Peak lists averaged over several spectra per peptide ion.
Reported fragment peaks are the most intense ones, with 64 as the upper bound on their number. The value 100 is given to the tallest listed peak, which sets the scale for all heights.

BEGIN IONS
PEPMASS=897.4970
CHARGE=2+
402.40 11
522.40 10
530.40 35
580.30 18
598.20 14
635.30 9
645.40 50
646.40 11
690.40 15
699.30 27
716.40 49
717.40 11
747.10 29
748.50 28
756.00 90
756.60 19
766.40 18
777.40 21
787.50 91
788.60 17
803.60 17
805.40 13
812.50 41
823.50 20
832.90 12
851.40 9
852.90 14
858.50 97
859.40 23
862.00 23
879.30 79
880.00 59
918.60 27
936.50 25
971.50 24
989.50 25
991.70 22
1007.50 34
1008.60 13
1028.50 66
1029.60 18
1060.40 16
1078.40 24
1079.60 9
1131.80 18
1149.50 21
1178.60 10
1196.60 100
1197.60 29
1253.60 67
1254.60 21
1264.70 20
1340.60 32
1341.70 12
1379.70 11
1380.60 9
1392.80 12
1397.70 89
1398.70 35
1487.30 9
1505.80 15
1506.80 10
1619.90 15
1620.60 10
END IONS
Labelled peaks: 1196.60 [y12], 858.50 [y8], 787.50 [y7], 756.00 [y16²⁺], 1397.70 [y15], 1253.60 [y13], 1028.50 [y10], 645.40 [y5], 716.40 [y6], 812.50 [y17²⁺], 530.40 [y4], 1398.70 [y15 M+1], 1007.50 [b12], 1340.60 [y14], 1197.60 [y12 M+1], 748.50 [b9-H2O], 699.30 [y6-NH3 or y15²⁺], 918.60 [b11-H2O], 936.50 [b11], 989.50 [b12-H2O], 971.50 [y9], 1078.40 [b13], 859.40 [y8 M+1], 1149.50 [b14], 1254.60 [y13 M+1], 1264.70 [b15], 823.50 [b10], 766.40 [b9], 580.30 [b7-H2O], 1029.60 [y10 M+1], 788.60 [y7 M+1], 1619.90 [b18], 1505.80 [b17], 598.20 [b7], 1008.60 [b12 M+1], 805.40 [b10-H2O], 1341.70 [y14 M+1], 1392.80 [b16], 717.40 [y6 M+1], 1379.70 [y15-H2O], 646.40 [y5 M+1], 402.40 [y3], 1506.80 [b17 M+1], 1178.60 [y12-H2O], 1380.60 [y15-H2O M+1], 1079.60 [b13 M+1]
Candidates, best first:
  VAIIGSGPAGLAAADQLNR (confidence 0.99)
Mods: none
Formula: C77H132N24O25
Monoisotopic mass: 1792.9795 Da
Matched intensity: 79%
Cleavages seen: 16 of 18

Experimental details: Species: Schizosaccharomyces pombe. Fragment ions were generated by CID. The fragment scans are low resolution (about ±0.5 m/z).